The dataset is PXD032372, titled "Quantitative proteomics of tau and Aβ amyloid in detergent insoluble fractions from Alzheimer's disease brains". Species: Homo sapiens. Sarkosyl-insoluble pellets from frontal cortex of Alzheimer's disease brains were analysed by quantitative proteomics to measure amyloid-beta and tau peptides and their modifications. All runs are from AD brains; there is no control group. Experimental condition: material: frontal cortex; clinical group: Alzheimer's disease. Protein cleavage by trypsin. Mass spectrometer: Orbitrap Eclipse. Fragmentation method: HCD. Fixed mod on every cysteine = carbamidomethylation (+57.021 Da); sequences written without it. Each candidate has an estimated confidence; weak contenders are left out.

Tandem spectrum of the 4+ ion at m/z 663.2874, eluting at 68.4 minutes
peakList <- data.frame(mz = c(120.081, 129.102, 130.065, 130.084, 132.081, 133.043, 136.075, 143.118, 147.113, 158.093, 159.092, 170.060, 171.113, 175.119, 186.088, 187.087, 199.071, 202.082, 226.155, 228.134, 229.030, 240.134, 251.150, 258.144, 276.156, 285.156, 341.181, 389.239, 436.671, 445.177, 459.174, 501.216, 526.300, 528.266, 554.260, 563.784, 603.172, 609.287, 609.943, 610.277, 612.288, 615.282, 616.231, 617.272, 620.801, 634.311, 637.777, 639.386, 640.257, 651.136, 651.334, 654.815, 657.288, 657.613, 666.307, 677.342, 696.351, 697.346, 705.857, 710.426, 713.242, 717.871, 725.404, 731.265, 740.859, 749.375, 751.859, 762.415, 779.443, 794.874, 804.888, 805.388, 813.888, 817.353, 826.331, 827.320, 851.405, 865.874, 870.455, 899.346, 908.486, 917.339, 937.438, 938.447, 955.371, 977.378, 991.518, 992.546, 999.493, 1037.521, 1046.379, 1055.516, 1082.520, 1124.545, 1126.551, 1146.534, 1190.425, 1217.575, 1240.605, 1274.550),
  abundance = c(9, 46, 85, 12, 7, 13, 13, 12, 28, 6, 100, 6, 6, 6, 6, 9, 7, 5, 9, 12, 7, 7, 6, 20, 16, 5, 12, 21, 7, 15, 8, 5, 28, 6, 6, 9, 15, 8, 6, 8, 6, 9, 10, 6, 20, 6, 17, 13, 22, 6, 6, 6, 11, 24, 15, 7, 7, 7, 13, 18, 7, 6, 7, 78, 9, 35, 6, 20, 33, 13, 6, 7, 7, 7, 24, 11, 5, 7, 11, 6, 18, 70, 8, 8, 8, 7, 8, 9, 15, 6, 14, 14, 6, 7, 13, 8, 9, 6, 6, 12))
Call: KPDCDDWESGLNAM(+31.99)ECALHLEK
ID confidence: 85%
Lower-ranked matches: anything else (15%)
Molecular formula: C109H168N30O41S3; Mass error: +2.2 ppm; Explained intensity: 44%; Organism: Homo sapiens; Neutral mass: 2649.120 Da
Ions assigned: 147.113 is y1+ +K, 276.156 is y2+ +E, 389.239 is y3+ +L, 526.300 is y4+ +H, 639.386 is y5+ +L, 710.426 is y6+ +A, 870.455 is y7+ +C, 999.493 is y8+ +E, 617.272 is y10++ +AM(+31.99), 226.155 is b2+ +KP, 341.181 is b3+ +D, 501.216 is b4+ +C, 616.231 is b5+ +D, 731.265 is b6+ +D, 917.339 is b7+ +W, 459.174 is b7++, 1046.379 is b8+ +E, 1190.425 is b10+ +SG, 826.331 is b14++, 129.102 is y1-H2O+, 130.084 is y1-NH3+, 258.144 is y2-H2O+, 713.242 is b6-H2O+, 899.346 is b7-H2O+, 285.156 is internal-GLN, 603.172 is internal-PDCDD, 133.043 is immonium C(cam), 159.092 is immonium W